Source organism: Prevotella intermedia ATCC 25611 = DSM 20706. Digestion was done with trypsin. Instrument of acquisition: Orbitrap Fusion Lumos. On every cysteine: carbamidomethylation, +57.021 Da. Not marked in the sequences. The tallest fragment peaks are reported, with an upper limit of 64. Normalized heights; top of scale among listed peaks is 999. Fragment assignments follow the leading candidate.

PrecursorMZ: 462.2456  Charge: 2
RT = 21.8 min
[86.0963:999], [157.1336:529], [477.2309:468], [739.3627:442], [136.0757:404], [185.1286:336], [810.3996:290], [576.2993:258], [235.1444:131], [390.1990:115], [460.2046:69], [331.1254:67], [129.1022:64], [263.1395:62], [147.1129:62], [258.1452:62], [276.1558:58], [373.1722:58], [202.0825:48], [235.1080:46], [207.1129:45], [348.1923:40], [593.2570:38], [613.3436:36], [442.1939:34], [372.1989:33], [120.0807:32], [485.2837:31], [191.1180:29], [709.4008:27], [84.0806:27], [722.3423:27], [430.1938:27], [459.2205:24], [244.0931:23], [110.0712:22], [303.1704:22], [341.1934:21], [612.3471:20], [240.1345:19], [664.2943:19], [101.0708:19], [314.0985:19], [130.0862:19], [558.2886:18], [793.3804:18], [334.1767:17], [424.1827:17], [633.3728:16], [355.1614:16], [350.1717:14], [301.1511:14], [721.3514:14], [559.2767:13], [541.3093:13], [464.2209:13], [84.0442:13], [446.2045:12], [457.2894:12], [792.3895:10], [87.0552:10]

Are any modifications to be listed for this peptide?
No reportable modification.

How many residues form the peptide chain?
The peptide has 8 residues.

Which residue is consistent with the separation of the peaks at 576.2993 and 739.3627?
Subtraction gives 163.0634, which matches the residue mass of tyrosine (Y) (163.0633).

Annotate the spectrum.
{"84.0442": "imm E-18", "84.0806": "imm K-17", "86.0963": "imm L/I", "87.0552": "imm N", "129.1022": "y1-18", "130.0862": "y1-17", "136.0757": "imm Y", "147.1129": "y1", "157.1336": "a2", "185.1286": "b2", "202.0825": "internal SN", "207.1129": "internal AY-28", "235.1080": "internal AY", "235.1444": "internal YV-28", "244.0931": "internal NE", "258.1452": "y2-18", "263.1395": "internal YV", "276.1558": "y2", "301.1511": "internal VSN", "331.1254": "internal SNE", "334.1767": "internal AYV", "348.1923": "b3", "350.1717": "internal YVS", "373.1722": "y3-17", "390.1990": "y3", "430.1938": "internal VSNE", "459.2205": "y4-18", "460.2046": "y4-17", "477.2309": "y4", "558.2886": "y5-18", "559.2767": "y5-17", "576.2993": "y5", "721.3514": "y6-18", "722.3423": "y6-17", "739.3627": "y6", "792.3895": "y7-18", "793.3804": "y7-17", "810.3996": "y7"}

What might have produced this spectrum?
IAYVSNEK 99%

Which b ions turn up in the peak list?
b2 and b3.

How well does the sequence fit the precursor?
The calculated m/z equals 462.2453; accordingly, the error equals +0.7 ppm.

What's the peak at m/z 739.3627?
m/z 739.3627 is labelled y6, which refers to the last 6 residues (YVSNEK), charge 1+.